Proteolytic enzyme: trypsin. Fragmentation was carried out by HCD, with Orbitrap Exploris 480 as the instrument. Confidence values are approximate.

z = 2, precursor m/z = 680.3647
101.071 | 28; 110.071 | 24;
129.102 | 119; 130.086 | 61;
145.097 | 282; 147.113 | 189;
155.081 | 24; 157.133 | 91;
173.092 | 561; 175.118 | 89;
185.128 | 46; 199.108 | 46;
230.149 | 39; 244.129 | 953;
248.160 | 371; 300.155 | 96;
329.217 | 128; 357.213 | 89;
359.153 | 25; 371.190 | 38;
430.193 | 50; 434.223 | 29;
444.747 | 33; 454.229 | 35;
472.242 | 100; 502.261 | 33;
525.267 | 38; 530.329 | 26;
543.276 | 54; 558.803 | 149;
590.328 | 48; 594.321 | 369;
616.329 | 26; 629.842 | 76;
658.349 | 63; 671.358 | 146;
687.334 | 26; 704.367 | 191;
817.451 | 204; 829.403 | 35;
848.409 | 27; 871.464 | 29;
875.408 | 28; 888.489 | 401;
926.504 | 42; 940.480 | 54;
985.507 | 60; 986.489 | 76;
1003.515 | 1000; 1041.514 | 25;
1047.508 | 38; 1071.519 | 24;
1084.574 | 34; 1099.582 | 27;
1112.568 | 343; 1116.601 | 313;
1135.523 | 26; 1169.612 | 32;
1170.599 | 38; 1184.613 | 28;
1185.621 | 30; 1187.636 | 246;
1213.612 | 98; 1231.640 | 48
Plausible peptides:
1. TAAIDAINRGETK (confidence 0.99)
Chemical formula: C56H98N18O21
Calculated monoisotopic mass: 1358.7154 Da
Precursor mass error: -0.4 ppm
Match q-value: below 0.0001
Neutral mass: 1358.715 Da
Stretches of unproven order: G10-E11
Fragment ions: y9 = 1003.515 | b3 = 244.129 | b2 = 173.092 | y8 = 888.489 | y2 = 248.160 | y11²⁺ = 594.321 | b11 = 1112.568 | y10 = 1116.601 | a2 = 145.097 | y11 = 1187.636 | y7 = 817.451 | y6 = 704.367 | y1 = 147.113 | y10²⁺ = 558.803 | prec-H2O²⁺ = 671.358 | a4 = 329.217 | y1-H2O = 129.102 | b5 = 472.242 | b12 = 1213.612 | int. AID = 300.155 | int. AI-CO = 157.133 | b4 = 357.213 | y9-NH3 = 986.489 | y12²⁺ = 629.842 | y1-NH3 = 130.086 | y9-H2O = 985.507 | b6 = 543.276 | y5 = 590.328 | int. AI = 185.128 | b9 = 926.504 | y2-H2O = 230.149 | y11-NH3 = 1170.599 | int. AAID = 371.190 | b6-H2O = 525.267 | b5-H2O = 454.229 | a11 = 1084.574 | y9²⁺ = 502.261 | y8²⁺ = 444.747 | a12 = 1185.621 | y8-NH3 = 871.464 | y4 = 434.223 | y10-NH3 = 1099.582 | y6-NH3 = 687.334 | b2-H2O = 155.081